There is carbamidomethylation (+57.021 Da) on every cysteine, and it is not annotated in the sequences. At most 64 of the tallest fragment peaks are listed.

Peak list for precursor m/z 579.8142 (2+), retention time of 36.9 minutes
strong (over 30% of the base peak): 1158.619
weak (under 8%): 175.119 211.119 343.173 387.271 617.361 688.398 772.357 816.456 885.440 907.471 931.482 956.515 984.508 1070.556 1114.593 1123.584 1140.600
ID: ARDQATEIVR, 99%
Mods: none; Formula: C47H83N17O17; Calculated mass: 1157.6153 Da; Bonds covered: 7 of 9; Measured neutral mass: 1157.614 Da
Matched peaks: 175.119 y1 | 211.119 b2-NH3 | 343.173 b3 | 387.271 y3 | 617.361 y5 | 688.398 y6 | 772.357 b7 | 816.456 y7 | 885.440 b8 | 931.482 y8 | 956.515 a9 | 984.508 b9 | 1070.556 y9-NH3 | 1158.619 precursor

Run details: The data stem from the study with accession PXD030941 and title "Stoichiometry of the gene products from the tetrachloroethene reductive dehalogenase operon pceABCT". Protease used: trypsin. The mass spectrometer used for acquisition was Orbitrap Exploris 480.